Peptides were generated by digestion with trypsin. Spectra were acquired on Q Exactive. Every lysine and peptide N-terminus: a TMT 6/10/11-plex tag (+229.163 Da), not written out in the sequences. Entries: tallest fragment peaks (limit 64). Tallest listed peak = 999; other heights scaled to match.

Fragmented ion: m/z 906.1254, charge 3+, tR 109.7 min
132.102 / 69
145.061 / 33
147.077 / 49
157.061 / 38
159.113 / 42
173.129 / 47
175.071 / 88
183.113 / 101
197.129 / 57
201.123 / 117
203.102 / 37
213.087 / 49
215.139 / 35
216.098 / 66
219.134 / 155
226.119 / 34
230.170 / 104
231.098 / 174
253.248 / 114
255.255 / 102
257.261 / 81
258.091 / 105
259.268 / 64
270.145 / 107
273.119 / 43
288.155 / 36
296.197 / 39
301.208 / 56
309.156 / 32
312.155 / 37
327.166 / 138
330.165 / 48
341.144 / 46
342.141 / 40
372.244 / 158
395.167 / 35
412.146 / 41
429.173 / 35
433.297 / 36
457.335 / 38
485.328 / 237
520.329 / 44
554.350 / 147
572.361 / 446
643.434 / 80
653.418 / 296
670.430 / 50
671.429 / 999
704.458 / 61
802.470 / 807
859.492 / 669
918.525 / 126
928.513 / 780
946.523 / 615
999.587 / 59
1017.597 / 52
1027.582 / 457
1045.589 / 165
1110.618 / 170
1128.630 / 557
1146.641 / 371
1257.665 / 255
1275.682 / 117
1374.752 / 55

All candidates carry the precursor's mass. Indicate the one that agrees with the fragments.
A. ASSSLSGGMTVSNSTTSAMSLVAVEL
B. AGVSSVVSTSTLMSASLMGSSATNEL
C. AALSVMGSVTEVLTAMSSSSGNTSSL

Option C.

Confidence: 99%
Peaks accounted for: 132.102 y1; 145.061 int. GS; 147.077 int. SS-CO; 157.061 int. SS-H2O; 175.071 int. SS; 197.129 int. LT-H2O; 201.123 y2-H2O; 203.102 int. TE-CO; 213.087 int. TE-H2O; 215.139 int. LT; 216.098 int. NT; 219.134 y2; 230.170 intact tag; 231.098 int. TE; 273.119 int. GNT; 288.155 y3-H2O; 301.208 b1; 312.155 int. VTE-H2O; 330.165 int. VTE; 372.244 b2; 457.335 a3; 485.328 b3; 554.350 b4-H2O; 572.361 b4; 643.434 a5; 653.418 b5-H2O; 671.429 b5; 802.470 b6; 859.492 b7; 918.525 a8; 928.513 b8-H2O; 946.523 b8; 1017.597 a9; 1027.582 b9-H2O; 1045.589 b9; 1128.630 b10-H2O; 1146.641 b10; 1257.665 b11-H2O; 1275.682 b11; 1374.752 b12